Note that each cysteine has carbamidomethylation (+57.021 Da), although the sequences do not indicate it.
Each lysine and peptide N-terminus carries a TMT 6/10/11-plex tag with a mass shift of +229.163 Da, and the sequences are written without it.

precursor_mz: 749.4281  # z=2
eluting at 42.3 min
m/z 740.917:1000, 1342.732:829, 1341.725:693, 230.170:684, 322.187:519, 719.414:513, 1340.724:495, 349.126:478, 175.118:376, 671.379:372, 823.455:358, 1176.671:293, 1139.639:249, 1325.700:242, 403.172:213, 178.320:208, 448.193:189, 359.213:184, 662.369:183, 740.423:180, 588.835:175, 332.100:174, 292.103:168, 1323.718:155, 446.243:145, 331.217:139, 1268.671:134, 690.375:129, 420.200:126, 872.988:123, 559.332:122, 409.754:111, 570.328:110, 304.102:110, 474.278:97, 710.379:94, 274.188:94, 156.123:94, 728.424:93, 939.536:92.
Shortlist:
  ESIMKEFR, high, 99%
PTMs: only the fixed ones | Monoisotopic mass: 1496.8427 Da | Mass error: -0.7 ppm | Share of listed intensity explained: 44% | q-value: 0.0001 | Protein match: Eukaryotic initiation factor 4A-III (EIF4A3, P38919) | Species: Homo sapiens
Fragment ions: p-NH3^2+ 740.917; tag ion 230.170; y2 322.187; y1 175.118; b6 1176.671; y7 1139.639; b1 359.213; b7^2+ 662.369; p-H2O^2+ 740.423; b6^2+ 588.835; b7 1323.718; b2 446.243; a1 331.217; b4 690.375; b3 559.332; y7^2+ 570.328; y5 939.536

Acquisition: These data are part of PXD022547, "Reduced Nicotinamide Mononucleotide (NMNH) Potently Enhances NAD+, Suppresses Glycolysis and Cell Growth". The sample was taken from Homo sapiens. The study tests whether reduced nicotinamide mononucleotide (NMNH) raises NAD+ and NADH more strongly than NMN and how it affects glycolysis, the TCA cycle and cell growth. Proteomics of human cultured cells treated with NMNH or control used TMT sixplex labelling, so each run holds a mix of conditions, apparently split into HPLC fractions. Experimental condition: material: cultured cells. The protease here was trypsin. Acquired on Orbitrap Fusion Lumos with HCD.